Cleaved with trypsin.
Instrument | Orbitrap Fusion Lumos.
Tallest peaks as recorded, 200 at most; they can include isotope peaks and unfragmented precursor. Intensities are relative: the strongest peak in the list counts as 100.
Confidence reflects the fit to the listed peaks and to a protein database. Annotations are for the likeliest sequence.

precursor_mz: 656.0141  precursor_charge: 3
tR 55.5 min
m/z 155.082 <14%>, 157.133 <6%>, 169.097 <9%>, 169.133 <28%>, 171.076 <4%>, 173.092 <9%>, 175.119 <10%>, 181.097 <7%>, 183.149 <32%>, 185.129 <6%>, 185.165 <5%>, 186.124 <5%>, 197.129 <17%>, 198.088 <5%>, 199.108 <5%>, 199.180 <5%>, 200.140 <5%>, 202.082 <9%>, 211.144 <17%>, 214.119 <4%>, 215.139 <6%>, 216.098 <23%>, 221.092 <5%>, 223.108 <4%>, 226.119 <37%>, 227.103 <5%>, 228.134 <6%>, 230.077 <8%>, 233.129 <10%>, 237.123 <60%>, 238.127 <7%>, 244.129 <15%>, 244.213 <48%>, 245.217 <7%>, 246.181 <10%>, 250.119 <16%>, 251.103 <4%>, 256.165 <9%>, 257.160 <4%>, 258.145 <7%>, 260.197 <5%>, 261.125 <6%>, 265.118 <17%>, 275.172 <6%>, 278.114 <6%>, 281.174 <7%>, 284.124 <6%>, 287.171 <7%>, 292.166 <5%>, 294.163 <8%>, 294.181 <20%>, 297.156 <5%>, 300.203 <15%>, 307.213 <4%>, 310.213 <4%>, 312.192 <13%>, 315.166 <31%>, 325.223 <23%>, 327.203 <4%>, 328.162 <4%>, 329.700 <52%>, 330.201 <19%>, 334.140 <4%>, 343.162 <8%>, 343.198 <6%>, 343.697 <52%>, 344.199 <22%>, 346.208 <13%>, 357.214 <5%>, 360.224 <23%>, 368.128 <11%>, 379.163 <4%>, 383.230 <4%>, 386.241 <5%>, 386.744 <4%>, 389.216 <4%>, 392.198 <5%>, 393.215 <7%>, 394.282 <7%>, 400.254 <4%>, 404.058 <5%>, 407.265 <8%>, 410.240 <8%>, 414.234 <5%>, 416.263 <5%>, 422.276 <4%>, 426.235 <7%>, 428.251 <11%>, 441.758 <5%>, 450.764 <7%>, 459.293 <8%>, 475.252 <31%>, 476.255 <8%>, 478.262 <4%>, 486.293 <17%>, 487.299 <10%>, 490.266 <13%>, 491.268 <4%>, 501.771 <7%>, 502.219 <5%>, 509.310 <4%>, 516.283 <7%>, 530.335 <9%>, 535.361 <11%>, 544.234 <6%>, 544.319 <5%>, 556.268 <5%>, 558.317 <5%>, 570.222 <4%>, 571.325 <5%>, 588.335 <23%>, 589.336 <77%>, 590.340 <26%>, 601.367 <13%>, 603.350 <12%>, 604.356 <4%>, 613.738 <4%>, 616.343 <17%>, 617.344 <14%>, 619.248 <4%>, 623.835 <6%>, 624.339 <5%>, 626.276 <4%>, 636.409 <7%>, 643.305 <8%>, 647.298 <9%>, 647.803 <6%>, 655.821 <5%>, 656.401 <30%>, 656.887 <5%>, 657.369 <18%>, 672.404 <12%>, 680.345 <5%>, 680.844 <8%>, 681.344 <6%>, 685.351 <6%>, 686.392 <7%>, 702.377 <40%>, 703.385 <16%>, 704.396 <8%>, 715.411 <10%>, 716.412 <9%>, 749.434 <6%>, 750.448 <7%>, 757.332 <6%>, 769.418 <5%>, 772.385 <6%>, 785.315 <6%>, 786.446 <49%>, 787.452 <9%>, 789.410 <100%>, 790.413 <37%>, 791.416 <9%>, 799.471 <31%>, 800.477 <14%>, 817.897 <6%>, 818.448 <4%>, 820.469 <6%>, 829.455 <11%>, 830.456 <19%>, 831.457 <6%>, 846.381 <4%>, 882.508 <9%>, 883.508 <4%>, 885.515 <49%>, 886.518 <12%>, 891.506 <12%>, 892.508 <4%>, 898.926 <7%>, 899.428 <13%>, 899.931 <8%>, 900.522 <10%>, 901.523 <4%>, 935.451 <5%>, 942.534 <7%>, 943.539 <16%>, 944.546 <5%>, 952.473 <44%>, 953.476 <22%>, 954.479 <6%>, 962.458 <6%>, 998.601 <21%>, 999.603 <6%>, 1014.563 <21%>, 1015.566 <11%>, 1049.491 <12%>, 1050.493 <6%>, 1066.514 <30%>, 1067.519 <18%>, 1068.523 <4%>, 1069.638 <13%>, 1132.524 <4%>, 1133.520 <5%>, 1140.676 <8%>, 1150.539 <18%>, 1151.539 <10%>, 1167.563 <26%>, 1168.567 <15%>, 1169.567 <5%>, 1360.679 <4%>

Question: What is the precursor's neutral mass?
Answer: Neutral mass = 3 × (m/z − 1.00728) = 1965.020 Da.

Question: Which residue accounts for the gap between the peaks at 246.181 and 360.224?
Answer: Peak-to-peak difference 114.043; matches asparagine (N), residue mass 114.043.

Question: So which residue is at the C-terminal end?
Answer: K (lysine).

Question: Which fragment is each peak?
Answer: 246.18: y2, 360.22: y3, 475.25: y4, 588.34: y5, 702.38: y6, 789.41: y7, 952.47: y8, 1066.51: y9, 1167.56: y10, 265.12: b2, 393.22: b3, 490.27: b4, 589.34: b5, 686.39: b6, 343.70: b6++, 799.47: b7, 900.52: b8, 450.76: b8++, 1014.56: b9, 343.20: y3-NH3, 685.35: y6-NH3, 772.39: y7-NH3, 935.45: y8-NH3, 1049.49: y9-NH3, 1150.54: y10-NH3, 680.35: y12-H2O++, 571.33: b5-H2O, 882.51: b8-H2O, 441.76: b8-H2O++, 1360.68: b12-H2O, 680.84: b12-H2O++, 237.12: a2, 169.13: int PV-CO, 183.15: int PI-CO, 186.12: int NV-CO, 197.13: int PV, 198.09: int TN-H2O, 200.14: int NL-CO, 202.08: int SN, 211.14: int PI, 214.12: int NV, 215.14: int IT, 216.10: int TN, 223.11: int YS-CO, 228.13: int NL, 230.08: int DN, 250.12: int NY-CO, 251.10: int YS, 278.11: int NY, 292.17: int YK, 294.18: int PVP, 310.21: int VPI, 312.19: int PIT, 325.22: int KPV, 343.16: int NLD, 379.16: int TNY, 389.22: int YKP, 407.27: int PVPI, 422.28: int KPVP, 426.24: int PITN, 238.13: a2 M+1, 344.20: b6++ M+1, 476.26: y4 M+1, 491.27: b4 M+1, 590.34: b5 M+1, 681.34: b12-H2O++ M+1, 703.39: y6 M+1, 790.41: y7 M+1, 791.42: y7 M+2, 800.48: b7 M+1, 883.51: b8-H2O M+1, 901.52: b8 M+1, 953.48: y8 M+1, 954.48: y8 M+2, 1015.57: b9 M+1, 1050.49: y9-NH3 M+1, 1067.52: y9 M+1, 1068.52: y9 M+2, 1151.54: y10-NH3 M+1, 1168.57: y10 M+1, 1169.57: y10 M+2

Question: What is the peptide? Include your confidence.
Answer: TYKPVPITNYSNLDNVK, probability 99%
Probably mixed in: ATAALVNAAALAQK, 2+, precursor 656.88. Ions: 173.09: b2, 244.13: b3, 275.17: y2, 315.17: b4, 346.21: y3, 428.25: b5, 459.29: y4, 601.37: y6, 672.40: y7, 786.45: y8, 885.52: y9, 998.60: y10, 1069.64: y11, 1140.68: y12